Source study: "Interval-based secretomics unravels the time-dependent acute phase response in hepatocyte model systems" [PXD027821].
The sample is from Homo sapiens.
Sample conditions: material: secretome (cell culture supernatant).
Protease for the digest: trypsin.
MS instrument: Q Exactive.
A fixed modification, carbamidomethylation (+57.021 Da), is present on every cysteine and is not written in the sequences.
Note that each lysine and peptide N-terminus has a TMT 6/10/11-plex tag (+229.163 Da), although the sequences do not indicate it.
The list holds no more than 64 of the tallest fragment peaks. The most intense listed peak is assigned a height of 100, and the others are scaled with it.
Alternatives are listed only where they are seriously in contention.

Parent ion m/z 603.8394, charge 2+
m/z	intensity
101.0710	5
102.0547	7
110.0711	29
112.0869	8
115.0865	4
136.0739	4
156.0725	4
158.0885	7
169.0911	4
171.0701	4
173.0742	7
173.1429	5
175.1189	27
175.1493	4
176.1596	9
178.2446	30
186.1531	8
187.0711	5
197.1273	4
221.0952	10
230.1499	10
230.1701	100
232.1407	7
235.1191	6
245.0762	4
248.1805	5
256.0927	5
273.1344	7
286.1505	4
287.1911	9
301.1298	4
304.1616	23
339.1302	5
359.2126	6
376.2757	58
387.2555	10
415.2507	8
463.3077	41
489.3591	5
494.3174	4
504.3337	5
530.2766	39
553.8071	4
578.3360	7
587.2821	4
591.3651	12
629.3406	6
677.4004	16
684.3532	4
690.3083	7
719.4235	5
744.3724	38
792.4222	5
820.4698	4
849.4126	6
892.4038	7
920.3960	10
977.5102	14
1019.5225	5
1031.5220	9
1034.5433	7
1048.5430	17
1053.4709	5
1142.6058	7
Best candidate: GQDVDSK (confident)
Elemental formula: C45[13C]8H89N11[15N]2O18
Mass error: -1.3 ppm
Intensity explained: 45%
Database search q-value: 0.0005
Stretches of unproven order: none
Labelled peaks:
y1	376.2757
y2	463.3077
y3	578.3360
y4	677.4004
y5	792.4222
b1	287.1911
b2	415.2507
b3	530.2766
b4	629.3406
b5	744.3724
a2	387.2555
Q immonium	101.0710
tag ion	230.1701